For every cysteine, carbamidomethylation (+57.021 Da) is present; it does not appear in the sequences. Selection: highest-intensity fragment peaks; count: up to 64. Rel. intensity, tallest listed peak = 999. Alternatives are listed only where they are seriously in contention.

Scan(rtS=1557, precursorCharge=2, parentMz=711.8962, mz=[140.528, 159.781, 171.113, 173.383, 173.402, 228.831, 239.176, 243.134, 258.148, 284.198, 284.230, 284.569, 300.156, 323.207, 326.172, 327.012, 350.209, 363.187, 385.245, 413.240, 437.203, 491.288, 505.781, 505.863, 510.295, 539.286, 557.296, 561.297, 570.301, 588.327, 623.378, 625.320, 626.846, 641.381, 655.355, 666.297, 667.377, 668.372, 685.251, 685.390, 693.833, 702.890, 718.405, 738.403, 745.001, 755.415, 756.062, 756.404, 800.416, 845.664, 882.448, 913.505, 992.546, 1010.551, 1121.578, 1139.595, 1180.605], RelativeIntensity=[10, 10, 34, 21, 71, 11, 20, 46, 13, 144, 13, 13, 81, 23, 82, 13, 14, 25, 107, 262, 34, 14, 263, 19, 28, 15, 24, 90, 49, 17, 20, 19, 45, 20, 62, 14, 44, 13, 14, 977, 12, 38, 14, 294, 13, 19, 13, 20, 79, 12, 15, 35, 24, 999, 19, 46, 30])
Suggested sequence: LGLEPIDPPKSEK [0.99]
Modified residues: none
Explained intensity: 88%
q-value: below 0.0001
Source protein: Cytochrome c oxidase subunit 1 (ctaD2, A0A0D8FS82)
Protein positions: 97-109
Protein's organism: Ferrimicrobium acidiphilum
Neutral mass: 1421.778 Da
Order not shown by the fragments: S11-K13
What each peak is:
171.113,b(2)
243.134,int. LE
258.148,y(2)-H2O
284.198,b(3)
300.156,int. GLE
323.207,int. PPK
326.172,int. PID
363.187,y(3)
385.245,a(4)
413.240,b(4)
491.288,y(4)
505.781,y(9)++
510.295,b(5)
539.286,int. PPKSE
561.297,y(10)-H2O++
570.301,y(10)++
623.378,b(6)
626.846,y(11)++
655.355,y(12)++
667.377,y(6)-H2O
685.390,y(6)
702.890,parent-H2O++
738.403,b(7)
800.416,y(7)
913.505,y(8)
992.546,y(9)-H2O
1010.551,y(9)
1121.578,y(10)-H2O
1139.595,y(10)

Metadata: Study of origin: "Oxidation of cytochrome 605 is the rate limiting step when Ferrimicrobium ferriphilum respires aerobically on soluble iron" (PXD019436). Species sampled: Ferrimicrobium acidiphilum DSM 19497. Recorded for this sample: run type: fraction series; strain: DSM 19497; material: cells; fraction: basic reverse phase fraction 07. The proteins underwent trypsin digestion. How were the spectra acquired? On Orbitrap Fusion, using HCD.